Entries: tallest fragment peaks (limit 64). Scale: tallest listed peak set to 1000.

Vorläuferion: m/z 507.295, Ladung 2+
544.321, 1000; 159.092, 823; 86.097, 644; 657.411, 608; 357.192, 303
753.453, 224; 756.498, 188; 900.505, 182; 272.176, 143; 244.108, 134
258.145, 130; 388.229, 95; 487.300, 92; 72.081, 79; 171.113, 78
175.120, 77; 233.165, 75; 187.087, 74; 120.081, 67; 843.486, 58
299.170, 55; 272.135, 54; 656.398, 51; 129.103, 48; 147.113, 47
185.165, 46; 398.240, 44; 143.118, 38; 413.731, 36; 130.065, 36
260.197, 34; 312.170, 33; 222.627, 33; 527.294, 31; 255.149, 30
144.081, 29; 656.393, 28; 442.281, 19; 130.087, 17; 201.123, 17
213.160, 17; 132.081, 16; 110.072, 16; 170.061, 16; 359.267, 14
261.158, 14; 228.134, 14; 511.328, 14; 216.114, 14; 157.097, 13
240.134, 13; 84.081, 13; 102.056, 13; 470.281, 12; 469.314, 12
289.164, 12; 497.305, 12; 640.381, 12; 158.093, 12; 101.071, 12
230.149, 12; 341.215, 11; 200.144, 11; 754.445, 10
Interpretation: LGWIGVVNR
P(correct): 90%
Chemical formula: C47H76N14O11; Intensity explained: 73%; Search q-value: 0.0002; Species: Sordaria macrospora
Assignments:
544.321, 1000 <y5>; 159.092, 823 <imm(W)>; 86.097, 644 <imm(L/I)>; 657.411, 608 <y6>; 357.192, 303 <b3>
753.453, 224 <unassigned>; 756.498, 188 <unassigned>; 900.505, 182 <y8>; 272.176, 143 <unassigned>; 244.108, 134 <GW internal>
258.145, 130 <unassigned>; 388.229, 95 <y3>; 487.300, 92 <y4>; 72.081, 79 <imm(V)>; 171.113, 78 <b2>
175.120, 77 <y1>; 233.165, 75 <unassigned>; 187.087, 74 <unassigned>; 120.081, 67 <unassigned>; 843.486, 58 <y7>
299.170, 55 <unassigned>; 272.135, 54 <y2-NH3>; 656.398, 51 <unassigned>; 129.103, 48 <GV-CO internal>; 147.113, 47 <unassigned>
185.165, 46 <unassigned>; 398.240, 44 <unassigned>; 143.118, 38 <a2>; 413.731, 36 <y7-NH3++>; 130.065, 36 <unassigned>
260.197, 34 <unassigned>; 312.170, 33 <unassigned>; 222.627, 33 <unassigned>; 527.294, 31 <b5>; 255.149, 30 <unassigned>
144.081, 29 <unassigned>; 656.393, 28 <unassigned>; 442.281, 19 <a4>; 130.087, 17 <unassigned>; 201.123, 17 <unassigned>
213.160, 17 <unassigned>; 132.081, 16 <unassigned>; 110.072, 16 <unassigned>; 170.061, 16 <unassigned>; 359.267, 14 <unassigned>
261.158, 14 <unassigned>; 228.134, 14 <unassigned>; 511.328, 14 <unassigned>; 216.114, 14 <GW-CO internal>; 157.097, 13 <GV internal>
240.134, 13 <unassigned>; 84.081, 13 <unassigned>; 102.056, 13 <unassigned>; 470.281, 12 <b4>; 469.314, 12 <unassigned>
289.164, 12 <y2>; 497.305, 12 <unassigned>; 640.381, 12 <y6-NH3>; 158.093, 12 <y1-NH3>; 101.071, 12 <unassigned>
230.149, 12 <unassigned>; 341.215, 11 <unassigned>; 200.144, 11 <unassigned>; 754.445, 10 <unassigned>

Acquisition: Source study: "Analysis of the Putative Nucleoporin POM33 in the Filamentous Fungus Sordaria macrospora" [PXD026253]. This one is from Sordaria macrospora. Sample conditions: material: mycelium; medium: biomalt maize medium (BMM), liquid; time: 3 days growth; extract: anti-TagRFP-T pulldown, in-gel tryptic digest. Enzyme used for proteolysis: trypsin. The experiment used Q Exactive HF as its mass spectrometer. Charge deconvolution was applied to those fragments whose charge was readable.